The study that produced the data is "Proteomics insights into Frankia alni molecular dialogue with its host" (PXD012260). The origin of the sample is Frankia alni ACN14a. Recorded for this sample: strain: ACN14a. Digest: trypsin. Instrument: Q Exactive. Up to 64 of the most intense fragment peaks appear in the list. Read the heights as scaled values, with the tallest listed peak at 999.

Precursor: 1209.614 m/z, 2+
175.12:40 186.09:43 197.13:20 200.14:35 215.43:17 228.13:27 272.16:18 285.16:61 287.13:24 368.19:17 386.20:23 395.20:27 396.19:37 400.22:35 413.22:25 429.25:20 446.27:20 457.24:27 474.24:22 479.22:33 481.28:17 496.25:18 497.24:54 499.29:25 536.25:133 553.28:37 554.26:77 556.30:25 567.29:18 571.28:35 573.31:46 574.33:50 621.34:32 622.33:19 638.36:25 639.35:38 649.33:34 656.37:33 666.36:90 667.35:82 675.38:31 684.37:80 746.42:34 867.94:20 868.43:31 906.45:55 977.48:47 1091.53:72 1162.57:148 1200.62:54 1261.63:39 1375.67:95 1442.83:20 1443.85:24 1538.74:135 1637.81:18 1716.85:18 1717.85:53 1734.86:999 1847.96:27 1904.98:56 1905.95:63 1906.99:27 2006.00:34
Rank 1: QVGQTGIPVYNVANAC[Carbamidomethyl]ATGATAVR - 99%
Mods: carbamidomethylation on C16; Calculated mass: 2417.2121 Da; Bonds covered: 19 of 23; From protein: Thiolase, lipid-transfer protein (FRAAL3848, Q0RJ24); Organism: Frankia alni; Measured neutral mass: 2417.213 Da
Assigned peaks:
175.12  y1
186.09  int. GQ
197.13  int. PV
200.14  a2
228.13  b2
272.16  int. TGI
285.16  b3
287.13  int. GQT
386.20  int. VGQT
395.20  b4-H2O
396.19  b4-NH3
400.22  int. QTGI
413.22  b4
429.25  y4-NH3
446.27  y4
474.24  int. PVYN
496.25  b5-H2O
497.24  b5-NH3
553.28  b6-H2O
554.26  b6-NH3
571.28  b6
574.33  y6
656.37  a7
666.36  b7-H2O
667.35  b7-NH3
675.38  y7
684.37  b7
746.42  y8
867.94  y17++
868.43  y17++ 13C
906.45  y9
977.48  y10
1091.53  y11
1162.57  y12
1200.62  parent-H2O++
1261.63  y13
1375.67  y14
1538.74  y15
1637.81  y16
1716.85  y17-H2O
1717.85  y17-NH3
1734.86  y17
1847.96  y18
1904.98  y19
2006.00  y20